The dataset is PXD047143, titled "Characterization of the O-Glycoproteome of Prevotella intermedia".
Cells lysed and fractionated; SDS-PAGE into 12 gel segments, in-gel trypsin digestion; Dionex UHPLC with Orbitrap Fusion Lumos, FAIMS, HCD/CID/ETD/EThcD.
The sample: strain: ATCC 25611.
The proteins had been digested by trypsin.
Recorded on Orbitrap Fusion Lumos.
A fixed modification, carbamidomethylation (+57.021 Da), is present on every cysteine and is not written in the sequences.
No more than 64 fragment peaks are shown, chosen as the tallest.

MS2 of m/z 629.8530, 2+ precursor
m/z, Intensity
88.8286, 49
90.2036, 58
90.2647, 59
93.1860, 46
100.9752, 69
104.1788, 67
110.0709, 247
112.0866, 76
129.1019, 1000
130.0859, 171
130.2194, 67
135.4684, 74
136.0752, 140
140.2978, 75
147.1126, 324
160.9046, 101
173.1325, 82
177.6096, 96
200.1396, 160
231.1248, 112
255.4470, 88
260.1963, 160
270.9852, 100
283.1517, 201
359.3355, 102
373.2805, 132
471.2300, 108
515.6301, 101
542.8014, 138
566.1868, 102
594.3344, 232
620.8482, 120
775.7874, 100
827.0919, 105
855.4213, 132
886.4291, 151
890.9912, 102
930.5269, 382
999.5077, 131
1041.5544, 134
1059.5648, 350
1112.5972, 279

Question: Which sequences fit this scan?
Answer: AKENEKADLLK - secure

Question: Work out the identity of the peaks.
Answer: 129.10 is y1-H2O, 130.09 is y1-NH3, 147.11 is y1, 200.14 is b2, 260.20 is y2, 373.28 is y3, 594.33 is y10++, 620.85 is prec-H2O++, 886.43 is b8, 930.53 is y8, 999.51 is b9, 1041.55 is y9-H2O, 1059.56 is y9, 1112.60 is b10

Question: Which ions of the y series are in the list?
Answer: y1, y2, y3, y8, y9 and y10.